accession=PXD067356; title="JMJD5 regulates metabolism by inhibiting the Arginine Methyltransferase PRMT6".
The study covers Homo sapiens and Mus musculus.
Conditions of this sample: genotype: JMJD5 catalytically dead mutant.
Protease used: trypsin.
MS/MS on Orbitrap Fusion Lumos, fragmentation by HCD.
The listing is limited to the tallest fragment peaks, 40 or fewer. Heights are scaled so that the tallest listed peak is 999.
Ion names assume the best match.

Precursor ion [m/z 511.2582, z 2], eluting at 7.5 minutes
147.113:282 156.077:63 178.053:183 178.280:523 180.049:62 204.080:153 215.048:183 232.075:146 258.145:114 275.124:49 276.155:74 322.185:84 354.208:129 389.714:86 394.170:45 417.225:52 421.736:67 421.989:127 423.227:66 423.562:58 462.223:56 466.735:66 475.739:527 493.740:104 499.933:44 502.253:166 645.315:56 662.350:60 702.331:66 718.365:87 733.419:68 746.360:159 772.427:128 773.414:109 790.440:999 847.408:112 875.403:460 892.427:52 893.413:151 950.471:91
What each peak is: y1 +K = 147.113, y2 +E = 276.155, y6 = 733.419, y7 +G = 790.440, y8 +C[+57.0215] = 950.471, y8^2 = 475.739, b2 +AC[+57.0215] = 232.075, b6 = 645.315, b7 +T = 746.360, b8 +E = 875.403, y2-18 = 258.145, y7-18 = 772.427, y7-17 = 773.414, y8-18^2 = 466.735, a2 = 204.080, a7 = 718.365, a8 = 847.408, prec-18^2 = 502.253
Proposed peptide: AC[+57.0215]GSRLTEK [0.99]
Mods: carbamidomethylation on C2 | Molecular formula: C40H72N14O15S | Precursor neutral mass: 1020.502 Da